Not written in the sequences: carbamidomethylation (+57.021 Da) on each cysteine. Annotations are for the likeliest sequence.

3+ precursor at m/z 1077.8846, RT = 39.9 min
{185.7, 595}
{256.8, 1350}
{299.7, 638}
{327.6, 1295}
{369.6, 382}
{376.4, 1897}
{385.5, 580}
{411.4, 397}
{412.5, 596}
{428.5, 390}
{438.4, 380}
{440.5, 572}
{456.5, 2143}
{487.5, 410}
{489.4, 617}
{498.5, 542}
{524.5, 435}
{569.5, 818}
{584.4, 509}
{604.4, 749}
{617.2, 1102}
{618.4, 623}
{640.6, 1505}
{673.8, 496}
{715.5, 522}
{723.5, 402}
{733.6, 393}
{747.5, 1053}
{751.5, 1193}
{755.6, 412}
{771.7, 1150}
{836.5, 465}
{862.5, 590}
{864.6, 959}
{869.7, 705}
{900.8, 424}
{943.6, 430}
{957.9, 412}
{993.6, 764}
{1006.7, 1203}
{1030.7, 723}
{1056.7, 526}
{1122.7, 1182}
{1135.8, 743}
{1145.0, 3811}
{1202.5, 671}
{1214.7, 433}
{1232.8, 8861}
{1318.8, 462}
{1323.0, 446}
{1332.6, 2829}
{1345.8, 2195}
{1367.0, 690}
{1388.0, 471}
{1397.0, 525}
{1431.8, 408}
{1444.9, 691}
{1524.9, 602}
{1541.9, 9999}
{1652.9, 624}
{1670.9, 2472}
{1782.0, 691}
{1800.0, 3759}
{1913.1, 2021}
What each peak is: 327.6 -> b4 | 412.5 -> a5 | 438.4 -> y4-18 | 440.5 -> b5 | 456.5 -> y4 | 569.5 -> y5 or b6 | 617.2 -> y11^2 | 640.6 -> y6 | 673.8 -> y12^2 | 755.6 -> y7 | 771.7 -> y14^2 | 869.7 -> y8 | 900.8 -> y16^2 | 1006.7 -> y9 | 1030.7 -> y18^2 | 1135.8 -> y10 | 1145.0 -> y20^2 | 1202.5 -> y21^2 | 1214.7 -> y11-18 | 1232.8 -> y11 | 1332.6 -> y23^2 or b24^2 | 1345.8 -> y12 | 1388.0 -> y24-18^2 | 1397.0 -> y24^2 | 1444.9 -> y13 | 1541.9 -> y14 | 1652.9 -> y15-18 | 1670.9 -> y15 | 1782.0 -> y16-18 | 1800.0 -> y16 | 1913.1 -> y17
Call: LAAALEPYDPMFIEEPVLPEHNDALPAIR
Est. probability: 99%
Next best: nothing close
Modifications: none
Precursor mass error: -0.1 ppm
Matched intensity: 72%
Cleavages seen: 18 of 28

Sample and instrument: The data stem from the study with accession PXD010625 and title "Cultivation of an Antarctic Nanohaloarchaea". The proteins underwent trypsin digestion. Note that the instrument was Orbitrap Fusion Lumos. Expect fragment mass errors of up to 0.5 m/z.